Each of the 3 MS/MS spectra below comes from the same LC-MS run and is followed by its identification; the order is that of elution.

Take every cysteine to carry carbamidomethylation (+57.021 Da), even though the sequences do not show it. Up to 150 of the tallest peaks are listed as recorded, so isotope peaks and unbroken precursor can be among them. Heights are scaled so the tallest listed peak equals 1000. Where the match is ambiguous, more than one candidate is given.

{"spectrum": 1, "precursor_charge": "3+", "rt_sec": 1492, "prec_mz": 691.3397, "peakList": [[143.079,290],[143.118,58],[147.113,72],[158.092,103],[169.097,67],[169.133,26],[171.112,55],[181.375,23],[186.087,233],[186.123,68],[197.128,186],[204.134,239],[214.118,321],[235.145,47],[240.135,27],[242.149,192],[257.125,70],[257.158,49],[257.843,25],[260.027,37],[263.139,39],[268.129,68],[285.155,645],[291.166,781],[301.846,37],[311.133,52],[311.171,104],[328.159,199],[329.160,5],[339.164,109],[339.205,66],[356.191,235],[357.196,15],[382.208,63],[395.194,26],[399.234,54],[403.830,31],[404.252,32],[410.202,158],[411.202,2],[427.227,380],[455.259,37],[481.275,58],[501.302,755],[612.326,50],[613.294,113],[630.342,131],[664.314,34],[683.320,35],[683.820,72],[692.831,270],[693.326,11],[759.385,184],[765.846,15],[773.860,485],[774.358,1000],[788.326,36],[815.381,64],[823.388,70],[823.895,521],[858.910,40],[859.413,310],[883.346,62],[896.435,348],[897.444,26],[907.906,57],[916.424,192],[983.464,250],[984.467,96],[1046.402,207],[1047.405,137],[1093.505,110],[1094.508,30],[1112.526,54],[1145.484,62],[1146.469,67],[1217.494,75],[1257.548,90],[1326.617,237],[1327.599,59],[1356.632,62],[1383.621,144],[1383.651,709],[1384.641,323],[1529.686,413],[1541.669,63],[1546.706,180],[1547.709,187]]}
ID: AAVNAVYGTNQSHEEPISGK
Assignment confidence: confident
PTMs: none
Matched intensity: 63%
From protein: Uncharacterized protein (SMACR_05340, A0A8S8ZSR6)
Organism: Sordaria macrospora
Measured neutral mass: 2070.997 Da
Annotated peaks:
y1 +K	147.113
y2 +G	204.134
y3 +S	291.166
y4 +I	404.252
y5 +P	501.302
y6 +E	630.342
y7 +E	759.385
y8 +H	896.435
y9 +S	983.464
y11++ +NQ	613.294
y12 +T	1326.617
y13 +G	1383.651
y14 +Y	1546.706
y14++	773.860
y15++ +V	823.388
y16++ +A	858.910
b2 +AA	143.079
b3 +V	242.149
b4 +N	356.191
b5 +A	427.227
y2-H2O	186.123
y6-H2O	612.326
y10-H2O	1093.505
y13-H2O++	683.320
y13-NH3++	683.820
y14-NH3	1529.686
b4-NH3	339.164
b5-NH3	410.202
a5	399.234
internal-AV-CO	143.118
internal-NA-CO	158.092
internal-AV	171.112
internal-NA	186.087
internal-VN	214.118
internal-VY-CO	235.145
internal-VY	263.139
internal-AVN	285.155
b4 isotope	357.196
b5-NH3 isotope	411.202
y8 isotope	897.444
y9 isotope	984.467
y10-H2O isotope	1094.508
y14 isotope	1547.709

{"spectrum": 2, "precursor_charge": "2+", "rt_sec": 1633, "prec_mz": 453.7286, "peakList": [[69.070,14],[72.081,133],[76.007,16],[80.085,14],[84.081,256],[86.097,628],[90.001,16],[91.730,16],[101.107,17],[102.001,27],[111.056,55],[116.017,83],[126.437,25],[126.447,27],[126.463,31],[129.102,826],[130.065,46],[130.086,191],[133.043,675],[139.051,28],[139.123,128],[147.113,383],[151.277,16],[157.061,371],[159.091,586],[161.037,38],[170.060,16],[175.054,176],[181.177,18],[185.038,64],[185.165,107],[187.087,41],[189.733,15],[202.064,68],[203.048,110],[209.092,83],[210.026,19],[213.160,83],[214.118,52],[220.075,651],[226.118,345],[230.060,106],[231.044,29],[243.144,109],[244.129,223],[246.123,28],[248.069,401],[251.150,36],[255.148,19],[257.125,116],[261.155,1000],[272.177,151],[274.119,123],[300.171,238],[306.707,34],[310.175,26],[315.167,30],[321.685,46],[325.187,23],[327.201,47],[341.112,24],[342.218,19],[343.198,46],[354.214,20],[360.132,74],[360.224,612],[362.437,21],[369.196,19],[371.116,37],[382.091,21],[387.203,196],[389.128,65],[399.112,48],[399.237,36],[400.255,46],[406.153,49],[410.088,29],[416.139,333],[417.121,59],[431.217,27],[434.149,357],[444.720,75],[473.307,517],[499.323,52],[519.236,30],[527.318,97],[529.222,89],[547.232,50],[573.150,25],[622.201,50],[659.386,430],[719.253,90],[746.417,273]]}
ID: CSWLVNK
Assignment confidence: confident
PTMs: only the fixed ones
Matched intensity: 77%
From protein: Farnesyl diphosphate synthase (SMACR_03244, A0A8S9A2J7)
Organism: Sordaria macrospora
Measured neutral mass: 905.443 Da
Annotated peaks:
y1 +K	147.113
y2 +N	261.155
y3 +V	360.224
y4 +L	473.307
y5 +W	659.386
y6 +S	746.417
b2 +CS	248.069
b3 +W	434.149
b4 +L	547.232
y1-H2O	129.102
y1-NH3	130.086
y2-H2O	243.144
y2-NH3	244.129
y3-NH3	343.198
y5-NH3++	321.685
b2-H2O	230.060
b3-H2O	416.139
b4-H2O	529.222
a1	133.043
a2	220.075
a3	406.153
a4	519.236
parent-H2O++	444.720
internal-LV-CO	185.165
internal-LV	213.160
internal-VN	214.118
internal-SW-CO	246.123
internal-WL-CO	272.177
internal-SW	274.119
internal-WL	300.171
internal-LVN	327.201
internal-SWL	387.203
internal-WLV	399.237
imm. V	72.081
imm. K-NH3	84.081
imm. L/I	86.097
imm. K	101.107
imm. W	159.091

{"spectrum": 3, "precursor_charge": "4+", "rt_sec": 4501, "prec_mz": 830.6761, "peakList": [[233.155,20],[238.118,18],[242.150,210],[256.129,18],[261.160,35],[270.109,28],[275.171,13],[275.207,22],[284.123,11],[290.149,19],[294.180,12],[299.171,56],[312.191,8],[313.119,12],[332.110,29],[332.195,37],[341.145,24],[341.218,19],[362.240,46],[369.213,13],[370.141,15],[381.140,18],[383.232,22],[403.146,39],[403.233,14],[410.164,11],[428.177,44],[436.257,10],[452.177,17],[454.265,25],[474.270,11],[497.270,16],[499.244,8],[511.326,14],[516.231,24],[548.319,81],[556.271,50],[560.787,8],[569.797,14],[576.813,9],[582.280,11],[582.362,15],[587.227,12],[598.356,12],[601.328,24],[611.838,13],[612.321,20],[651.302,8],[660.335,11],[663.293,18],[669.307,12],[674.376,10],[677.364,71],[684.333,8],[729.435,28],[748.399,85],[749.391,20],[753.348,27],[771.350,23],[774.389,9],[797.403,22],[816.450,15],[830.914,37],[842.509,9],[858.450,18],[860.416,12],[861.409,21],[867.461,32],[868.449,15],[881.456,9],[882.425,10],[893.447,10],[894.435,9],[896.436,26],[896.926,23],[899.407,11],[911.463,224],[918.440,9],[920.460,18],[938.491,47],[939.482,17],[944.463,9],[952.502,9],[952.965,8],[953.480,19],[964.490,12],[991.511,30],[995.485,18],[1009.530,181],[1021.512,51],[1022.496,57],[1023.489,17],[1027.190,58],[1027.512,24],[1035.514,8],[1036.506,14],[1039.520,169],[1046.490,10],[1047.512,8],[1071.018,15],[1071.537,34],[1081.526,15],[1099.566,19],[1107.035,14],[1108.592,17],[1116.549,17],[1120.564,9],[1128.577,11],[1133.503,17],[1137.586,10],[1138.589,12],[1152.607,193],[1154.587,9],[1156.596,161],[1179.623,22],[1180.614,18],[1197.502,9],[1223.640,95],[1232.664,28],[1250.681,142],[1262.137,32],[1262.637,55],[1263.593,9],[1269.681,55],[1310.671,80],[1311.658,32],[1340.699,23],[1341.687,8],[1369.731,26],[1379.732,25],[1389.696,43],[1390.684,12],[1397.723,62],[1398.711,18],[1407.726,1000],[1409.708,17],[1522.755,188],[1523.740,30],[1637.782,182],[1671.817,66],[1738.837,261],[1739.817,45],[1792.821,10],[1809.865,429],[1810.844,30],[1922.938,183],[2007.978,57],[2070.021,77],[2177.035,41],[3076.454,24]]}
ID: IQGPDASKPTLAAFLATDDPSALQYAEWSKK
Assignment confidence: confident
PTMs: none
Matched intensity: 68%
From protein: Methylenetetrahydrofolate dehydrogenase [NAD(+)] (SMACR_00239, A0A8S9A912)
Organism: Sordaria macrospora
Measured neutral mass: 3318.675 Da
Annotated peaks:
y2 +KK	275.207
y3 +S	362.240
y4 +W	548.319
y5 +E	677.364
y6 +A	748.399
y7 +Y	911.463
y8 +Q	1039.520
y9 +L	1152.607
y9++	576.813
y10 +A	1223.640
y10++	612.321
y11 +S	1310.671
y12 +P	1407.726
y13 +D	1522.755
y14 +D	1637.782
y15 +T	1738.837
y16 +A	1809.865
y17 +L	1922.938
y18 +F	2070.021
y18++	1035.514
y19++ +A	1071.018
y23++	1262.137
b2 +IQ	242.150
b3 +G	299.171
b6 +PDA	582.280
b11	1108.592
b12 +A	1179.623
b13 +A	1250.681
y5-NH3	660.335
y7-H2O	893.447
y7-NH3	894.435
y8-H2O	1021.512
y8-NH3	1022.496
y15-NH3++	861.409
y16-NH3	1792.821
y16-H2O++	896.436
y16-NH3++	896.926
y17-H2O++	952.965
y21-NH3++	1154.587
b7-H2O	651.302
b13-H2O	1232.664
b14-H2O	1379.732
internal-PSA-H2O	238.118
internal-PSA	256.129
internal-FL	261.160
internal-GPD	270.109
internal-PDA	284.123
internal-AAF	290.149
internal-PTL-H2O	294.180
internal-PTL	312.191
internal-TDD	332.110
internal-AFL	332.195
internal-GPDA	341.145
internal-PSAL	369.213
internal-PTLA	383.232
internal-ATDD	403.146
internal-LAAF	403.233
internal-PTLAA	454.265
internal-PSALQ	497.270
y23++ isotope	1262.637

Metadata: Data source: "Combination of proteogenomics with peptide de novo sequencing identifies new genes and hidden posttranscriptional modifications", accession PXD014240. The analysed material came from Sordaria macrospora. Conditions of this sample: strain: R19027 (wild type); genotype: wild type; genome: PRJNA391581; material: mycelium; time: 7 days; medium: BMM liquid medium; method: trypsin digestion, pH 8. The peptides come from proteins digested with trypsin.